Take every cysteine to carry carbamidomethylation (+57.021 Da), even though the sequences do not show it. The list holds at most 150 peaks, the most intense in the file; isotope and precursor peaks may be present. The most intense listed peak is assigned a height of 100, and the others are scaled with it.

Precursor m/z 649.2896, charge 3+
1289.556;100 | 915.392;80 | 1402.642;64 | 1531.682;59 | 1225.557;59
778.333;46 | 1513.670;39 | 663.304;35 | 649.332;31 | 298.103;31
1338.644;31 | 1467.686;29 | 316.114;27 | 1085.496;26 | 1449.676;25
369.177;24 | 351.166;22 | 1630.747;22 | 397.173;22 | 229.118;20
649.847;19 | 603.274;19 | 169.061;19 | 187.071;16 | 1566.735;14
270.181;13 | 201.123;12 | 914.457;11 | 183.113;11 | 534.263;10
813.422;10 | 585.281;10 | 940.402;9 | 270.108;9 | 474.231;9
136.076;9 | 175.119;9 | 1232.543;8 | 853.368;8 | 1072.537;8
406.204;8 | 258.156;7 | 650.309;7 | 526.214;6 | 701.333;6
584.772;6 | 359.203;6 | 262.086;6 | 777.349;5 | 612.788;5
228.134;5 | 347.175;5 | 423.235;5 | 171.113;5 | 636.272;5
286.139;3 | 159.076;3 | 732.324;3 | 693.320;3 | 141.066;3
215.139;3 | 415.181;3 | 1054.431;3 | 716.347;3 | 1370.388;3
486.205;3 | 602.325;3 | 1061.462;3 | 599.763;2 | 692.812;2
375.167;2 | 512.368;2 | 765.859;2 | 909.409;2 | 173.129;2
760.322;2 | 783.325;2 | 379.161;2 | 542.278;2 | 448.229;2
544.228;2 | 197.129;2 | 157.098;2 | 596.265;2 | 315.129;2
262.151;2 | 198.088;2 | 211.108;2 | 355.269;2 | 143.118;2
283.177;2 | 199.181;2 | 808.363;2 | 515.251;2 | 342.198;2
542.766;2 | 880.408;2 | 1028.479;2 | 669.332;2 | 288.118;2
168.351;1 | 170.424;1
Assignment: EGEVEIGM(+15.99)GIHN(+0.98)EQGSSR, 0.99
Monoisotopic mass: 1944.8483 Da; Bonds covered: 15 of 17; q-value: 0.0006; Precursor neutral mass: 1944.847 Da; Residues whose order the peaks leave open: E1-G2, G15-S16
Ions assigned: 143.12 = internal-IG-CO, 159.08 = a2, 169.06 = b2-H2O, 171.11 = internal-IG, 175.12 = y1, 187.07 = b2, 201.12 = internal-EV-CO, 211.11 = internal-EV-H2O, 229.12 = internal-EV, 262.09 = internal-GM(+15.99)G, 262.15 = y2, 286.14 = internal-GEV, 288.12 = a3, 298.10 = b3-H2O, 315.13 = internal-EQG, 316.11 = b3, 375.17 = internal-IGM(+15.99)G, 397.17 = b4-H2O, 406.20 = y4, 415.18 = b4, 526.21 = b5-H2O, 534.26 = y5, 544.23 = b5, 584.77 = b11++, 636.27 = y12-H2O++, 663.30 = y6, 692.81 = y13-H2O++, 693.32 = y13-NH3++, 760.32 = y7-H2O, 778.33 = y7, 880.41 = y16++, 915.39 = y8, 1028.48 = y9, 1085.50 = y10, 1225.56 = y12-CH4SO, 1232.54 = y11, 1289.56 = y12, 1338.64 = y13-CH4SO, 1402.64 = y13, 1467.69 = y14-CH4SO, 1513.67 = y14-H2O, 1531.68 = y14, 1630.75 = y15

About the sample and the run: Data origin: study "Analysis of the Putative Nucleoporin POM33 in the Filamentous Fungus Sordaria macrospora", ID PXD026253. The sample comes from Sordaria macrospora. Sample details: material: mycelium; medium: biomalt maize medium (BMM), liquid; time: 3 days growth; extract: anti-TagRFP-T pulldown, in-gel tryptic digest. Enzyme used for proteolysis: trypsin. The spectra were recorded on Q Exactive HF. Processing: isotope clusters collapsed and converted to charge 1; other peaks left as measured.